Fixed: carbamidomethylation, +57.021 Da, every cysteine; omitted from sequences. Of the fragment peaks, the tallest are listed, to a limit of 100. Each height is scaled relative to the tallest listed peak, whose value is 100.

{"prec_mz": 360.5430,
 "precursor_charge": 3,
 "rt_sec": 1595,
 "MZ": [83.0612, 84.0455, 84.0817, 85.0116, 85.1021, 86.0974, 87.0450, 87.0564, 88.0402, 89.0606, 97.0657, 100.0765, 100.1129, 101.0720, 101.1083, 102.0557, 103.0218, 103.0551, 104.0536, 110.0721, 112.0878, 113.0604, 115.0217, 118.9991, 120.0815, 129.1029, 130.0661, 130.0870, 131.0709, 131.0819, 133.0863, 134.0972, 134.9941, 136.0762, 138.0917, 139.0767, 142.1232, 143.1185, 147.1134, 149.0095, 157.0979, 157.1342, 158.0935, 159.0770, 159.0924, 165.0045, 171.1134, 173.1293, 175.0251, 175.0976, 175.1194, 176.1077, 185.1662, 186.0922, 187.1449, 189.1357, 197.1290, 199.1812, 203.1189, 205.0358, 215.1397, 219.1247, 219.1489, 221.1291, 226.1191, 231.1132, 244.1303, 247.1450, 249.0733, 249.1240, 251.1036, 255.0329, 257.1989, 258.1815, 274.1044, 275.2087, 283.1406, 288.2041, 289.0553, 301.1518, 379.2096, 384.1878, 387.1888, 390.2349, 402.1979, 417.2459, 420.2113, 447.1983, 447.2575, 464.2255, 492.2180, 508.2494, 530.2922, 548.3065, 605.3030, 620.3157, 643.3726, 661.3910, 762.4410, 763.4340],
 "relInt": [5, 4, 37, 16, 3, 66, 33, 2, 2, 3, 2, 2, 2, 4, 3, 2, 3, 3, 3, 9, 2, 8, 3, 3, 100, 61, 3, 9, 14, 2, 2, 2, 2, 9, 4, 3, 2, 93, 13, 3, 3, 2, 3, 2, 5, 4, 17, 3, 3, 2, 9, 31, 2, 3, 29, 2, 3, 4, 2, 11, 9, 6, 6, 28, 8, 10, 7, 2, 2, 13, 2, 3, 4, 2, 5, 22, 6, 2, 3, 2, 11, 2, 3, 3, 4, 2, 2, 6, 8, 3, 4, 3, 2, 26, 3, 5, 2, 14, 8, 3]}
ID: AVFTITGDKK (0.99)
Modified residues: none | Molecular formula: C49H82N12O15 | Precursor error: +4.5 ppm | Matched intensity: 66% | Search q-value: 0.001 | From protein: Exported protein (KsCSTR_20780, Q1Q2W2) | Position in protein: 102-111 | Organism: Kuenenia stuttgartiensis
Peak identities:
| m/z | ion |
|---|---|
| 84.0817 | K-NH3 immonium |
| 86.0974 | L/I immonium |
| 88.0402 | D immonium |
| 101.1083 | K immonium |
| 120.0815 | F immonium |
| 129.1029 | y1-H2O+ |
| 130.0870 | y1-NH3+ |
| 131.0819 | TG-CO internal |
| 143.1185 | a2+ |
| 147.1134 | y1+ |
| 159.0770 | TG internal |
| 171.1134 | b2+ |
| 187.1449 | TI-CO internal |
| 197.1290 | TI-H2O internal |
| 215.1397 | TI internal |
| 219.1489 | VF-CO internal |
| 221.1291 | FT-CO internal |
| 231.1132 | FT-H2O internal |
| 244.1303 | DK internal |
| 247.1450 | VF internal |
| 249.1240 | FT internal |
| 257.1989 | y2-H2O+ |
| 258.1815 | y2-NH3+ |
| 274.1044 | TGD internal |
| 275.2087 | y2+ |
| 301.1518 | GDK internal |
| 387.1888 | ITGD internal |
| 390.2349 | y3+ |
| 402.1979 | TGDK internal |
| 447.2575 | y4+ |
| 530.2922 | y5-H2O+ |
| 548.3065 | y5+ |
| 661.3910 | y6+ |
| 762.4410 | y7+ |

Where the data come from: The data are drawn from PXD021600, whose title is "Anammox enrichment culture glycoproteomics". The study covers Candidatus Kuenenia stuttgartensis and Candidatus Brocadia sapporoensis. The study characterises the surface-layer protein glycosylation of anammox bacteria, mainly Ca. Kuenenia stuttgartiensis, using a new untargeted glycoproteomics approach that bins glycan masses from high-resolution shotgun proteomics data. Enrichment culture biomass and a gel-isolated putative surface-layer protein of Ca. Brocadia sapporoensis were analysed. Sample conditions: material: enrichment culture biomass. The proteins were cleaved with trypsin. Note that the data were acquired on Q Exactive with HCD fragmentation.